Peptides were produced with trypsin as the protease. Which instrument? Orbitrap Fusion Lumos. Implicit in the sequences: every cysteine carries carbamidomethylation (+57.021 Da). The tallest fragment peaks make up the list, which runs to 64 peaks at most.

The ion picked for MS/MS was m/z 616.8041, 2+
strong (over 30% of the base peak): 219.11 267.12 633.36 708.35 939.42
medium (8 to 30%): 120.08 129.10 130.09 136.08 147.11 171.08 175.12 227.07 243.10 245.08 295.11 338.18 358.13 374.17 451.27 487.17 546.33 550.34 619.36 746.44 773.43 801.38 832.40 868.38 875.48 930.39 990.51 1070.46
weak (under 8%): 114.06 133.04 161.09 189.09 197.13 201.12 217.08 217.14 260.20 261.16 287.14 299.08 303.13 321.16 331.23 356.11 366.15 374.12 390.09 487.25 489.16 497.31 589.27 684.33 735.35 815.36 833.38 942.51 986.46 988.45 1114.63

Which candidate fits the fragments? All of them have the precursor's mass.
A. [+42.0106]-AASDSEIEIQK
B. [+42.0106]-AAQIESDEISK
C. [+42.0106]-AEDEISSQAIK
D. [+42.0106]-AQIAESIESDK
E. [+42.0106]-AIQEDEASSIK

C, that is, [+42.0106]-AEDEISSQAIK.

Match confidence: 99%
Fragment annotation: 147.11 y1, 260.20 y2, 331.23 y3, 546.33 y5, 633.36 y6, 746.44 y7, 875.48 y8, 990.51 y9, 114.06 b1, 243.10 b2, 358.13 b3, 487.17 b4, 129.10 y1-H2O, 130.09 y1-NH3, 487.25 y9-NH3^2, 287.14 int SQA, 303.13 int SSQ, 356.11 int EDE-H2O, 374.12 int EDE, 374.17 int SSQA